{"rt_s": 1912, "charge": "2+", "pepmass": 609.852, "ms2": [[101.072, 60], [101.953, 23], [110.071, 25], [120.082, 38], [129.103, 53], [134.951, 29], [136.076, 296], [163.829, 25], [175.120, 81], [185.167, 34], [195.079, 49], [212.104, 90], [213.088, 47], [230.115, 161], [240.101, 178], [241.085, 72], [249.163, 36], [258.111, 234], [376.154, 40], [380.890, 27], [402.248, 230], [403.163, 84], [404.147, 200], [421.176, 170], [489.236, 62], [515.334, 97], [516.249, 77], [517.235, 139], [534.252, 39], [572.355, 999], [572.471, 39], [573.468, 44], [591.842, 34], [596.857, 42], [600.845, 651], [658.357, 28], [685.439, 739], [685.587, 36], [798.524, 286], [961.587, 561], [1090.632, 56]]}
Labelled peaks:
mz,ion
175.120,y1+
402.248,y4+
515.334,y5+
572.355,y6+
685.439,y7+
798.524,y8+
961.587,y9+
1090.632,y10+
258.111,b2+
421.176,b3+
240.101,b2-H2O+
241.085,b2-NH3+
403.163,b3-H2O+
404.147,b3-NH3+
516.249,b4-H2O+
517.235,b4-NH3+
101.072,a1+
230.115,a2+
600.845,precursor-H2O++
136.076,Y immonium
Candidate peptides:
* QEYLLGIGGIR [99%]
Modified residues: none
Chemical formula: C55H91N15O16
Share of listed intensity explained: 86%
Cleavages seen: 8 of 10
Protein match: Alpha-glucan phosphorylase (C3Y92_19675, A0A4P6HPV6)

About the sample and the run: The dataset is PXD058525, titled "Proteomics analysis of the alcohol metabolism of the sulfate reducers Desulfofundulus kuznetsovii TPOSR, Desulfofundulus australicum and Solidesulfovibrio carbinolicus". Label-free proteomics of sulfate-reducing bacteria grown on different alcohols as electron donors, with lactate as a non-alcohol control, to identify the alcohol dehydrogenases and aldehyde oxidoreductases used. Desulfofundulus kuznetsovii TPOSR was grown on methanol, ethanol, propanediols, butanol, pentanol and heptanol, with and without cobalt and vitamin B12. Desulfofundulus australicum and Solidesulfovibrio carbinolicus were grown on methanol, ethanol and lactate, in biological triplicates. Sample details: material: cells; genotype: wild type; treatment: electron donor: ethanol; dose: 20 mM; medium: sulfate basal medium with cobalt and vitamin B12; time: mid-exponential phase. Proteolysis: trypsin. Note that the data were acquired on Orbitrap Exploris 480 with HCD fragmentation.